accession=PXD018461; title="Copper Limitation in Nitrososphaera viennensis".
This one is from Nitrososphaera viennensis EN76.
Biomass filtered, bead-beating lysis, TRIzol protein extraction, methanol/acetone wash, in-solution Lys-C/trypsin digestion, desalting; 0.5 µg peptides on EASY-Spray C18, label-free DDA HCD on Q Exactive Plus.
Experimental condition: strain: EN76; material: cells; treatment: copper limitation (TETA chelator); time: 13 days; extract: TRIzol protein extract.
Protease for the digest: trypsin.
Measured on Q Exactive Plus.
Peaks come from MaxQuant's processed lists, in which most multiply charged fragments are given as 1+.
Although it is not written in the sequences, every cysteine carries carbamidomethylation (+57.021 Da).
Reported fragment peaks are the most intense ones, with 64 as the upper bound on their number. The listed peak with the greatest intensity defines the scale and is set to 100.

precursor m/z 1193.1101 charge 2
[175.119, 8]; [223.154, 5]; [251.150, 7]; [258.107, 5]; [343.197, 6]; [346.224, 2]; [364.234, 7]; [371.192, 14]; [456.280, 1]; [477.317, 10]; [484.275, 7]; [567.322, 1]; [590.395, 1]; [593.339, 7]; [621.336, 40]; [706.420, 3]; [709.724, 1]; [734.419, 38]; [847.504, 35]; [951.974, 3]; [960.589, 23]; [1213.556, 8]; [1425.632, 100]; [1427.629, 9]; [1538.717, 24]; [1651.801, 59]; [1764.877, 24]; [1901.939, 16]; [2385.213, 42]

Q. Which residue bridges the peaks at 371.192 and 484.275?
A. Measured gap 113.083 versus residue mass 113.084: a match to leucine or isoleucine (L/I).

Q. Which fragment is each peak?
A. {"y1": 175.12, "y4": 567.32, "y9": 1213.56, "y11": 1425.63, "y12": 1538.72, "y13": 1651.80, "y14": 1764.88, "y15": 1901.94, "b3": 258.11, "b4": 371.19, "b5": 484.28, "b6": 621.34, "b7": 734.42, "b8": 847.50, "b9": 960.59, "a4": 343.20, "a5": 456.28, "a6": 593.34, "precursor": 2385.21, "int(IH-CO)": 223.15, "int(IH)": 251.15, "int(IIH)": 364.23, "int(IIHI)": 477.32}

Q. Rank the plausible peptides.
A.
1. AADIIHILIPDMEQEETYKR (confidence 0.99)

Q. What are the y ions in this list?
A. y1, y4, y9, y11, y12, y13, y14 and y15.

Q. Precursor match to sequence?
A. m/z (calc) = 1193.1096; error = +0.4 ppm.